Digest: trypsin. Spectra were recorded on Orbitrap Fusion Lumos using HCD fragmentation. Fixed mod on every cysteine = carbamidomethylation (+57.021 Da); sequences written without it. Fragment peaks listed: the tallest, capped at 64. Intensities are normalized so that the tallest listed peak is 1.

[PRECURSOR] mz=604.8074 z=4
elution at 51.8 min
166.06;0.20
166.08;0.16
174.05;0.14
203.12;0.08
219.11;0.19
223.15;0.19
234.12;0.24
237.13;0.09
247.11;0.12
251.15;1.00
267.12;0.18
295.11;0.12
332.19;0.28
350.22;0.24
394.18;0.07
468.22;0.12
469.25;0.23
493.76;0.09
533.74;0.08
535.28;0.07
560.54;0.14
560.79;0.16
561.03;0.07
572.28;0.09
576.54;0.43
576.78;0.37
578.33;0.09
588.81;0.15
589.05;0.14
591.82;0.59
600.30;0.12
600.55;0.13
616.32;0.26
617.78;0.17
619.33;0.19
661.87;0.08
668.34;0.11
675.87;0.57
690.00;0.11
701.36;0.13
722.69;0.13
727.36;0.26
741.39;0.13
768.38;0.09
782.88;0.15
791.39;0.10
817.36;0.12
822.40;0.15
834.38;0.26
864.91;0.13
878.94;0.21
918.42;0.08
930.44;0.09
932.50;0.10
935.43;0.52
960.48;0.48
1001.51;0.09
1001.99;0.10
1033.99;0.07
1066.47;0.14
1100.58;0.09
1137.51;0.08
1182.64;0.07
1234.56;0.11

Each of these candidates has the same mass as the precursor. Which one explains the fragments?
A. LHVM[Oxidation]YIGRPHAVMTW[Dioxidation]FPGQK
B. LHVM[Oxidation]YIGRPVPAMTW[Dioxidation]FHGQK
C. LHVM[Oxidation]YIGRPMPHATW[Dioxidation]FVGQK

Option B.

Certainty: good
Annotation:
y_3 332.19
y_4 469.25
y_5 616.32
y_6 834.38
y_7 935.43
y_7²⁺ 468.22
y_8 1066.47
y_8²⁺ 533.74
y_9 1137.51
y_10 1234.56
y_10²⁺ 617.78
y_14²⁺ 822.40
y_15²⁺ 878.94
y_16²⁺ 960.48
y_17²⁺ 1033.99
y_18³⁺ 722.69
y_19³⁺ 768.38
b_2 251.15
b_3 350.22
b_8²⁺ 493.76
b_10 1182.64
b_10²⁺ 591.82
b_12²⁺ 675.87
b_13²⁺ 741.39
y_6-NH3 817.36
y_17-CH4SO²⁺ 1001.99
a_2 223.15
precursor-CH4SO⁴⁺ 588.81
precursor-H2O⁴⁺ 600.30
precursor-NH3⁴⁺ 600.55
internal HV 237.13
internal VM[Oxidation] 247.11
precursor-CH4SO⁴⁺ M+1 589.05